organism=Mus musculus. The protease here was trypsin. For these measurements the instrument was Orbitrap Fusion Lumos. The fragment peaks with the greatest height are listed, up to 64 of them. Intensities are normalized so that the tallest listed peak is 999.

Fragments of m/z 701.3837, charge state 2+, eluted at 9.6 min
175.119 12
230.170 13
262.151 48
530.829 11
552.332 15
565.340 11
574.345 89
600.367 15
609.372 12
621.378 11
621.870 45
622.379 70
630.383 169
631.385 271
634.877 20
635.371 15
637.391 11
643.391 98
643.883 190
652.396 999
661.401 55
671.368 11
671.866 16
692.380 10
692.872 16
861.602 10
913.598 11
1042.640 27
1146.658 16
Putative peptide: [TMT6plex]-K[TMT6plex]RTS[Phospho]ESR (confidence 65%); alternatively [TMT6plex]-K[TMT6plex]RT[Phospho]SESR (confidence 30%)
These differ only in where the modification sits.
Matched peaks under the best match:
175.119 12 y1
230.170 13 intact tag
262.151 48 y2
530.829 11 ?
552.332 15 ?
565.340 11 b6-H3PO4++
574.345 89 ?
600.367 15 ?
609.372 12 ?
621.378 11 ?
621.870 45 ?
622.379 70 ?
630.383 169 ?
631.385 271 ?
634.877 20 ?
635.371 15 ?
637.391 11 ?
643.391 98 ?
643.883 190 ?
652.396 999 parent-H3PO4++
661.401 55 ?
671.368 11 ?
671.866 16 ?
692.380 10 parent-H2O++
692.872 16 parent-NH3++
861.602 10 ?
913.598 11 b4-H3PO4
1042.640 27 b5-H3PO4
1146.658 16 ?